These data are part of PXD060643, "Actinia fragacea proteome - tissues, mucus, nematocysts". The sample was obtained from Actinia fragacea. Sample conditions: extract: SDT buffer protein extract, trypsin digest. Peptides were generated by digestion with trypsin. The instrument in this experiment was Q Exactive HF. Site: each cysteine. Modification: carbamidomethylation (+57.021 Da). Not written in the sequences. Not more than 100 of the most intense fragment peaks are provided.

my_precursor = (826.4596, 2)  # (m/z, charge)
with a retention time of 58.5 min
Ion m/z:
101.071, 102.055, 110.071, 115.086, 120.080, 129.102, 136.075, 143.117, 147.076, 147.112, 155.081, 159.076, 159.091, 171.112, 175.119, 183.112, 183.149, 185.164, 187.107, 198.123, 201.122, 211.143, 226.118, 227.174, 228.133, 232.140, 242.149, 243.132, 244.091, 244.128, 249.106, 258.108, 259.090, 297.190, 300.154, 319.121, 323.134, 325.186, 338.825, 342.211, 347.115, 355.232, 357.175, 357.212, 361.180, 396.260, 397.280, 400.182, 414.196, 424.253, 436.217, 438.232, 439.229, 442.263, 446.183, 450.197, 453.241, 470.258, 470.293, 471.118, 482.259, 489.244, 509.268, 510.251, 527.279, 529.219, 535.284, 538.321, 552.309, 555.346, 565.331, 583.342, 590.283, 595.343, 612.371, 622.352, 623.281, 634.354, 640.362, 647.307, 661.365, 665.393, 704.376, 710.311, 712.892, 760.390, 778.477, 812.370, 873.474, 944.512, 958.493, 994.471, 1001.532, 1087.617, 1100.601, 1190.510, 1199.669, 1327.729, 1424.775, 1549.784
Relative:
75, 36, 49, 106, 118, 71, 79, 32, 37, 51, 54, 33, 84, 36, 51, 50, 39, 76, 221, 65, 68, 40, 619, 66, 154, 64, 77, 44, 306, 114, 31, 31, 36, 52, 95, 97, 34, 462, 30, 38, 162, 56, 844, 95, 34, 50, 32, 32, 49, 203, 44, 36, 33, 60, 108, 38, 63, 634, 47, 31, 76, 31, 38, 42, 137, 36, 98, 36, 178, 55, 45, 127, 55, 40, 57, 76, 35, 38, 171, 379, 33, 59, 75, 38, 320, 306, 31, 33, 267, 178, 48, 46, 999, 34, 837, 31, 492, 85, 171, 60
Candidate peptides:
#1 LNPQVVGALLGTQEGR, 0.99
Modifications: none; Precursor mass error: -0.4 ppm; Intensity explained: 55%; Bonds covered: 14 of 15
Labelled peaks: y10 (1001.532); y11 (1100.601); internal PQ (226.118); y12 (1199.669); b3 (325.186); y6 (647.307); y14++ (712.892); y7 (760.390); y8 (873.474); internal PQVV (424.253); y9 (944.512); b5 (552.309); y14 (1424.775); b2 (228.133); b5-NH3 (535.284); y13 (1327.729); internal GAL (242.149); y14-NH3++ (704.376); imm Q (101.071); internal LL (227.174); internal PQ-CO (198.123); y2 (232.140); b4 (453.241); internal GALL (355.232); y5 (590.283); a3 (297.190); y1 (175.119); b4-NH3 (436.217); b6-NH3 (634.354); imm E (102.055); internal LG (171.112); y3 (361.180); internal GT (159.076); internal NPQV (439.229); internal LG-CO (143.117); internal QE (258.108); y4 (489.244)